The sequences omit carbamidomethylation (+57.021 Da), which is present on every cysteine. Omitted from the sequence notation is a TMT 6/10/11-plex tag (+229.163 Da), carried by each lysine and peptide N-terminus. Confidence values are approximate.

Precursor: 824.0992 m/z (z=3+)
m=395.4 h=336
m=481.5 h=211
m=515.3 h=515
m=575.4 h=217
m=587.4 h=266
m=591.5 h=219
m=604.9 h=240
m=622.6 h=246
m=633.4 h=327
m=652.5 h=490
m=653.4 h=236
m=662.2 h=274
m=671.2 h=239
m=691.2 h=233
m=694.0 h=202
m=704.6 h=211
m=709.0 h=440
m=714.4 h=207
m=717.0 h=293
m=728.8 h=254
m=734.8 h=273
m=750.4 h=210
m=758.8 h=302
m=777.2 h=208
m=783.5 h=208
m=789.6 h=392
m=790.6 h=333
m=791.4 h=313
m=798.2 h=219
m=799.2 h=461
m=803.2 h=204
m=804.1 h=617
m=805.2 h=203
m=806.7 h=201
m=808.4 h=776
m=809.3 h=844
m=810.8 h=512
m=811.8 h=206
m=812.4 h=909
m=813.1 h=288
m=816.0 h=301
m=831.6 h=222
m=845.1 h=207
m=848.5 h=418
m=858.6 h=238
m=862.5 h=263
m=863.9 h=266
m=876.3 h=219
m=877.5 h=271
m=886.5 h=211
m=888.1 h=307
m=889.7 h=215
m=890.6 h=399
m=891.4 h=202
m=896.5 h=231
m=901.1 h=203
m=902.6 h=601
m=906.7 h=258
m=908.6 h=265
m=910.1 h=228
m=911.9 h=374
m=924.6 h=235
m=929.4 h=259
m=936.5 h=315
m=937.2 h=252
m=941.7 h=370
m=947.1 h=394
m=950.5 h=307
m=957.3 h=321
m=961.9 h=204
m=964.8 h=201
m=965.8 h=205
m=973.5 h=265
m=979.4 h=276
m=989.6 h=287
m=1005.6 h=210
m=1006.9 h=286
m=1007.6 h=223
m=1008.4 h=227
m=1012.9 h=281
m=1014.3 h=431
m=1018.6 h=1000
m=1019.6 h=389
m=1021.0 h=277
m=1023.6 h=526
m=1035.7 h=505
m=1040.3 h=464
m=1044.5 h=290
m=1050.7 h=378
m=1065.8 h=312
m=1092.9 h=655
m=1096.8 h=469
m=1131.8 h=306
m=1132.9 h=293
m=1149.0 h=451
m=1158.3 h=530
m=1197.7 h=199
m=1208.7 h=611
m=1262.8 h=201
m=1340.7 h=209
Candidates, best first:
1. VDFLGEAGIMGQFSHHNIIR - 0.99
Chemical formula: C108[13C]4H173N30[15N]O30S; Monoisotopic mass: 2469.2790 Da; Precursor error: -1.3 ppm; Protein match: Ephrin type-A receptor 2 (EPHA2, P29317); Location: 658-677; Organism: Homo sapiens; Stretches of unproven order: V1-D2, G5-E6, A7-G8, G11-Q12, H16-N17
Explained peaks:
  652.5 y5
  789.6 y6
  1023.6 y8
  1208.7 y10
  604.9 y10++
  1014.3 y18++
  591.5 b3
  704.6 b4
  890.6 b6
  1018.6 b8
  1131.8 b9
  1262.8 b10
  798.2 b13++
  910.1 b15++
  1035.7 b17++
  1149.0 b19++
  653.4 y5 M+1
  891.4 b6 M+1
  1019.6 b8 M+1

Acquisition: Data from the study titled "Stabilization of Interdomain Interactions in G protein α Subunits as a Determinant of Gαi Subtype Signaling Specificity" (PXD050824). The specimen is from Homo sapiens. For digestion, trypsin was used. Instrument: Orbitrap Fusion; fragmentation: CID. The fragment scans are low resolution (about ±0.5 m/z).